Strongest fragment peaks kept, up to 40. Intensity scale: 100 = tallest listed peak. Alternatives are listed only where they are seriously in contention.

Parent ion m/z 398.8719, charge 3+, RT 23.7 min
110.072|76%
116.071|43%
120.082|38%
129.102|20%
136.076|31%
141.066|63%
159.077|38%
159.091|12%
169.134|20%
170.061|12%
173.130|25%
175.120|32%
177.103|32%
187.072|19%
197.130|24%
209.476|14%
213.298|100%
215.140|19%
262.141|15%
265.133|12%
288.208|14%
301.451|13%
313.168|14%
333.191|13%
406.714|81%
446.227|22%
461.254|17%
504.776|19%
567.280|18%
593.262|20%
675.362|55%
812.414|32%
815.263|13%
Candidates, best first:
1) ADPVHGGSWIR 0.99
Modified residues: none; Molecular formula: C53H79N17O15; Calculated mass: 1193.5942 Da; Backbone bonds with an ion: 5 of 10; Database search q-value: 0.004; From protein: Calcium-transporting ATPase (atp2a3, A0A2R8QJH4); Location: 280-290
Matched peaks: 175.120 [y1] | 288.208 [y2] | 675.362 [y6] | 812.414 [y7] | 406.714 [y7(2+)] | 504.776 [y9(2+)] | 187.072 [b2] | 159.077 [a2] | 110.072 [immonium H] | 159.091 [immonium W]

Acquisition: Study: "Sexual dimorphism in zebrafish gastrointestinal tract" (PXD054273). Origin (species): Danio rerio. Sample conditions: material: gastrointestinal tract. Proteolysis: trypsin. Spectra from Q Exactive HF, fragmentation method HCD.